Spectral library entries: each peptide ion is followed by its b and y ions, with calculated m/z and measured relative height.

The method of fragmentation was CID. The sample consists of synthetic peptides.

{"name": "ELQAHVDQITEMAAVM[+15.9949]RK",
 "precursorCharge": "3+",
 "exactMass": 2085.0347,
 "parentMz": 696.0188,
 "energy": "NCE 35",
 "mz_array": [225.628, 243.134, 290.148, 303.214, 310.681, 346.200, 371.193, 397.196, 411.720, 442.230, 450.249, 461.225, 476.241, 517.767, 526.765, 549.318, 568.291, 579.289, 583.307, 620.355, 632.812, 647.336, 678.357, 691.392, 704.850, 733.851, 754.384, 769.369, 793.384, 818.904, 822.913, 858.432, 921.442, 922.461, 951.475, 970.472, 1034.526, 1052.523, 1135.574, 1264.617],
 "intensity_array": [31, 31, 31, 31, 16, 62, 62, 16, 94, 47, 94, 16, 47, 31, 109, 265, 94, 94, 78, 265, 125, 140, 453, 94, 187, 47, 562, 31, 47, 31, 999, 671, 47, 250, 125, 125, 78, 94, 31, 47],
 "assignment": ["y3 2+", "b2", "b5 2+", "y2", "y5 2+", "y6 2+", "b3", "b7 2+", "y7 2+", "b4", "y3", "b8 2+", "y8 2+", "b9 2+", "y9 2+", "y4", "b10 2+", "b5", "y10 2+", "y5", "b11 2+", "y11 2+", "b6", "y6", "y12 2+", "b13 2+", "y13 2+", "b14 2+", "b7", "b15 2+", "y14 2+", "y15 2+", "b8", "y16 2+", "y8", "b17 2+", "b9", "y9", "b10", "b11"]}

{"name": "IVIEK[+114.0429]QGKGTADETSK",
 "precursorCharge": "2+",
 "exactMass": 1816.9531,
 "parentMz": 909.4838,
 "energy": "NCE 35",
 "mz_array": [326.244, 335.193, 455.286, 464.235, 561.275, 579.262, 584.838, 650.299, 677.870, 682.344, 697.424, 742.391, 746.866, 751.347, 792.915, 803.408, 808.368, 825.483, 836.431, 852.942, 882.504, 936.463, 993.485, 1010.599, 1067.621, 1121.543, 1168.668, 1239.706, 1354.733, 1363.681, 1483.775, 1492.724, 1584.823, 1605.808, 1671.855],
 "intensity_array": [60, 190, 90, 400, 40, 250, 50, 210, 60, 360, 230, 40, 330, 180, 80, 679, 999, 290, 140, 549, 200, 180, 789, 340, 90, 150, 150, 140, 549, 180, 220, 100, 90, 60, 10],
 "assignment": ["b3", "y3", "b4", "y4", "y11 2+", "y5", "b10 2+", "y6", "b12 2+", "y12 2+", "b5", "b13 2+", "y13 2+", "y7", "b14 2+", "y14 2+", "y8", "b6", "b15 2+", "y15 2+", "b7", "y9", "y10", "b8", "b9", "y11", "b10", "b11", "b12", "y12", "b13", "y13", "b14", "y14", "b15"]}

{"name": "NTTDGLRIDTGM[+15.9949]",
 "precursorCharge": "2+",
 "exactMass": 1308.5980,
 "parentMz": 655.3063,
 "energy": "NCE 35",
 "mz_array": [216.098, 223.075, 317.146, 324.122, 411.213, 432.173, 436.235, 439.149, 489.194, 497.237, 544.273, 547.761, 552.233, 572.783, 598.285, 602.278, 708.334, 758.379, 821.419, 871.463, 878.440, 986.490, 993.467, 1087.538, 1094.515, 1144.559],
 "intensity_array": [220, 203, 34, 423, 17, 186, 17, 372, 68, 51, 34, 491, 542, 135, 237, 271, 999, 660, 169, 610, 576, 779, 593, 593, 898, 440],
 "assignment": ["b2", "y2", "b3", "y3", "y7 2+", "b4", "b8 2+", "y4", "b5", "y9 2+", "b10 2+", "y10 2+", "y5", "b11 2+", "y11 2+", "b6", "y6", "b7", "y7", "b8", "y8", "b9", "y9", "b10", "y10", "b11"]}

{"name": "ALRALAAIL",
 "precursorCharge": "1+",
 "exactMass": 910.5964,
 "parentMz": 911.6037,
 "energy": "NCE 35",
 "mz_array": [341.230, 412.267, 525.351, 596.388, 667.425, 727.482, 780.509, 840.567],
 "intensity_array": [240, 140, 120, 200, 699, 140, 999, 40],
 "assignment": ["b3", "b4", "b5", "b6", "b7", "y7", "b8", "y8"]}

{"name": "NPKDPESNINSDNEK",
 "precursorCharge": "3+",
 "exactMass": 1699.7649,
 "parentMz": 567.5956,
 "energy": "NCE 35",
 "mz_array": [228.116, 276.155, 340.198, 341.164, 353.654, 384.680, 390.198, 410.196, 441.701, 455.225, 467.217, 498.243, 505.225, 510.733, 552.278, 555.265, 592.257, 598.781, 623.781, 656.294, 681.320, 706.300, 713.316, 768.352, 777.837, 793.868, 819.384, 882.395, 933.427],
 "intensity_array": [20, 20, 10, 40, 20, 40, 20, 60, 300, 40, 60, 999, 70, 120, 30, 450, 190, 60, 10, 30, 90, 859, 20, 60, 20, 10, 70, 160, 10],
 "assignment": ["b4 2+", "y2", "b3", "b6 2+", "y6 2+", "b7 2+", "y3", "y7 2+", "b8 2+", "b4", "y8 2+", "b9 2+", "y4", "y9 2+", "b5", "b10 2+", "y5", "b11 2+", "y11 2+", "b12 2+", "b6", "y6", "b13 2+", "b7", "b14 2+", "y14 2+", "y7", "b8", "y8"]}

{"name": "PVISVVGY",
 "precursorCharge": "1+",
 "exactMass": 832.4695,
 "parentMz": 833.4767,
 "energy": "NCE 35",
 "mz_array": [310.213, 338.171, 397.245, 496.313, 524.271, 595.381, 637.356, 652.403],
 "intensity_array": [210, 50, 120, 509, 70, 999, 80, 280],
 "assignment": ["b3", "y3", "b4", "b5", "y5", "b6", "y6", "b7"]}

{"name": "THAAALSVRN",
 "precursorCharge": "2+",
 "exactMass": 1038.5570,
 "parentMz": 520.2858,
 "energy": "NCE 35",
 "mz_array": [226.616, 239.114, 283.158, 289.162, 310.151, 326.674, 376.208, 381.188, 388.230, 401.233, 452.225, 454.259, 469.762, 475.262, 565.309, 588.346, 652.341, 659.383, 730.421, 751.410, 801.458, 907.511],
 "intensity_array": [10, 480, 20, 50, 260, 20, 20, 130, 80, 20, 170, 639, 180, 220, 150, 230, 80, 270, 370, 30, 999, 50],
 "assignment": ["b5 2+", "b2", "b6 2+", "y2", "b3", "b7 2+", "b8 2+", "b4", "y3", "y8 2+", "b5", "b9 2+", "y9 2+", "y4", "b6", "y5", "b7", "y6", "y7", "b8", "y8", "b9"]}

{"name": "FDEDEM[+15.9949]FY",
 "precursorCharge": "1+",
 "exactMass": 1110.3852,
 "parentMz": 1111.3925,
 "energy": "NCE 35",
 "mz_array": [392.145, 476.185, 507.172, 605.228, 636.215, 720.255, 783.250, 849.297, 930.319],
 "intensity_array": [50, 100, 50, 30, 100, 50, 430, 70, 999],
 "assignment": ["b3", "y3", "b4", "y4", "b5", "y5", "b6", "y6", "b7"]}

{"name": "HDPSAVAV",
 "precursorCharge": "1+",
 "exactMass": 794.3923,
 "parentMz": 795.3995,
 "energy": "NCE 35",
 "mz_array": [253.093, 437.178, 508.215, 543.314, 607.283, 658.341, 678.321],
 "intensity_array": [80, 20, 160, 709, 999, 40, 679],
 "assignment": ["b2", "b4", "b5", "y6", "b6", "y7", "b7"]}

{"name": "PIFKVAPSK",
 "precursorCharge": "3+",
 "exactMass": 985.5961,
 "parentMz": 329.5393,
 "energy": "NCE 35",
 "mz_array": [147.113, 166.102, 201.621, 211.144, 234.145, 243.657, 251.155, 293.192, 315.203, 331.198, 358.213, 377.237, 388.737, 402.235, 420.753, 445.279, 486.307, 501.303, 585.376, 629.398, 656.413],
 "intensity_array": [100, 100, 70, 210, 130, 120, 110, 340, 639, 180, 110, 30, 999, 480, 70, 390, 160, 260, 30, 50, 20],
 "assignment": ["y1", "y3 2+", "y4 2+", "b2", "y2", "b4 2+", "y5 2+", "b5 2+", "y6 2+", "y3", "b3", "b7 2+", "y7 2+", "y4", "b8 2+", "y8 2+", "b4", "y5", "b5", "y6", "b6"]}

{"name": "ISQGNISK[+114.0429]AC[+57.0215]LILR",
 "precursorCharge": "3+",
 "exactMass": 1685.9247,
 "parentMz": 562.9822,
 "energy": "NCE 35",
 "mz_array": [175.119, 201.123, 257.689, 288.203, 329.182, 337.705, 373.223, 386.203, 401.287, 471.754, 494.292, 500.246, 507.272, 514.371, 537.808, 587.288, 594.350, 613.330, 643.830, 651.372, 674.402, 679.882, 700.362, 743.912, 745.439, 756.914, 787.428, 942.500, 987.577, 1013.537, 1074.609],
 "intensity_array": [50, 110, 20, 210, 30, 70, 40, 40, 380, 80, 210, 120, 90, 420, 490, 100, 170, 210, 140, 100, 559, 539, 140, 999, 440, 60, 849, 40, 20, 30, 20],
 "assignment": ["y1", "b2", "y4 2+", "y2", "b3", "y5 2+", "y6 2+", "b4", "y3", "b8 2+", "y7 2+", "b5", "b9 2+", "y4", "y8 2+", "b10 2+", "y9 2+", "b6", "b11 2+", "y10 2+", "y5", "y11 2+", "b7", "y12 2+", "y6", "b13 2+", "y13 2+", "b8", "y7", "b9", "y8"]}

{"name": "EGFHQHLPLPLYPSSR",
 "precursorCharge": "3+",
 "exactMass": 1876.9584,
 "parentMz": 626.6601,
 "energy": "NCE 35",
 "mz_array": [223.622, 305.153, 368.662, 410.222, 425.204, 446.236, 466.764, 471.199, 473.730, 515.290, 530.272, 571.832, 578.799, 599.257, 609.299, 635.341, 704.391, 716.872, 722.383, 736.316, 765.399, 772.920, 819.436, 846.454, 849.400, 852.431, 932.520, 1029.573, 1059.537],
 "intensity_array": [10, 10, 20, 949, 170, 400, 20, 20, 70, 400, 719, 110, 70, 40, 390, 80, 20, 250, 100, 60, 10, 20, 999, 10, 380, 10, 30, 210, 220],
 "assignment": ["y4 2+", "y5 2+", "b6 2+", "y7 2+", "b7 2+", "y4", "y8 2+", "b4", "b8 2+", "y9 2+", "b9 2+", "y10 2+", "b10 2+", "b5", "y5", "b11 2+", "y12 2+", "b12 2+", "y6", "b6", "b13 2+", "y13 2+", "y7", "y14 2+", "b7", "b15 2+", "y8", "y9", "b9"]}

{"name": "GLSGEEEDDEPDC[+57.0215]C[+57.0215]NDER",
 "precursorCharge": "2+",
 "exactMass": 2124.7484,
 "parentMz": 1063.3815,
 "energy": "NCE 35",
 "mz_array": [304.162, 419.188, 533.231, 573.251, 655.225, 693.262, 702.294, 712.738, 777.259, 817.321, 841.781, 853.293, 906.302, 932.348, 934.813, 968.320, 978.329, 1065.372, 1194.415, 1273.470, 1309.442, 1424.469, 1433.501, 1553.511, 1593.532, 1682.554, 1707.574, 1822.601, 1951.644],
 "intensity_array": [170, 40, 120, 30, 110, 260, 50, 20, 70, 270, 200, 999, 120, 410, 120, 90, 170, 50, 609, 190, 210, 290, 100, 250, 90, 250, 80, 20, 60],
 "assignment": ["y2", "y3", "y4", "b6", "y10 2+", "y5", "b7", "y11 2+", "y12 2+", "b8", "y13 2+", "y6", "y14 2+", "b9", "y15 2+", "y7", "y16 2+", "y8", "y9", "b12", "y10", "y11", "b13", "y12", "b14", "y13", "b15", "b16", "b17"]}